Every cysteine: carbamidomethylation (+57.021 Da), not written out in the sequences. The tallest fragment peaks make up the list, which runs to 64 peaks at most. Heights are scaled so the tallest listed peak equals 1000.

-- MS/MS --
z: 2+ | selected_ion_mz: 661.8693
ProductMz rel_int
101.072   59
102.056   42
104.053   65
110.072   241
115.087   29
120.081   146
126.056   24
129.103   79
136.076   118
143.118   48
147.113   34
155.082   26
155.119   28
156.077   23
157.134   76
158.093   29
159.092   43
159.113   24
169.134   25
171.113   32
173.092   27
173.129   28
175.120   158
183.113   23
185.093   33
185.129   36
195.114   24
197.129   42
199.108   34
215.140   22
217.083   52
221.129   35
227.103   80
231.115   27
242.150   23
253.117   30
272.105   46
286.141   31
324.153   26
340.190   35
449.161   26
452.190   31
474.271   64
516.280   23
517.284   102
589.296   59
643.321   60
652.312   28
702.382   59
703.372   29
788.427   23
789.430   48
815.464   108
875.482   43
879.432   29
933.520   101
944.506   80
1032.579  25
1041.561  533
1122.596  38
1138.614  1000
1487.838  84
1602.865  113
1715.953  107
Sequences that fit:
1. ALPPELLDEVAR - 0.99
Modifications: none | Elemental formula: C59H99N15O19 | Calculated mass: 1321.7242 Da | Precursor error: -0.1 ppm | Share of listed intensity explained: 52% | Backbone bonds with an ion: 8 of 11 | Protein match: Phosphoesterase (SRIMR7_08365, A0ABY3YWR2) | Residues: 12-23 | Order not fixed by the main ion series: A1-L2, E9-A11
Ion assignments:
  175.120 y1
  474.271 y4
  589.296 y5
  702.382 y6
  815.464 y7
  944.506 y8
  1041.561 y9
  1138.614 y10
  185.129 b2
  158.093 y1-NH3
  157.134 a2
  143.118 int VA-CO
  171.113 int VA
  195.114 int PP
  199.108 int PE-CO
  227.103 int PE
  340.190 int PEL
  102.056 imm E

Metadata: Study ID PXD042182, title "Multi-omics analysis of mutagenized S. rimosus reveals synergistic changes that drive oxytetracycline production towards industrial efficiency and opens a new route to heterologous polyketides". The sample was sourced from Streptomyces rimosus subsp. rimosus. Recorded for this sample: material: cells. Protease used: trypsin. Spectra were acquired on Q Exactive HF. Processing: isotope clusters collapsed and converted to charge 1; other peaks left as measured.